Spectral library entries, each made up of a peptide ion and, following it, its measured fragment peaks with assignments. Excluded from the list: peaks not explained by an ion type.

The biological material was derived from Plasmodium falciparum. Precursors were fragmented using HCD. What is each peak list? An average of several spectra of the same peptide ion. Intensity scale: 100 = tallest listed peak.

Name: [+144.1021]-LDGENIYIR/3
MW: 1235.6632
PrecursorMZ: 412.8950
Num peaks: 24
102.06 22 imm(E)
136.08 99 imm(Y)
145.11 30 intact tag
158.09 14 y1-NH3
175.12 85 y1
230.20 13 a1
249.16 35 internal IY-CO
258.19 23 b1
271.18 20 y2-NH3
277.16 9 internal IY
288.20 74 y2
373.22 50 b2
402.25 5 a3
430.24 25 b3
434.24 9 y3-NH3
451.27 100 y3
531.29 18 a4
559.29 44 b4
564.35 11 y4
645.34 6 a5
655.32 6 b5-H2O
656.31 4 b5-NH3
661.37 4 y5-NH3
673.33 40 b5
Confidence in the match: almost certain, 99%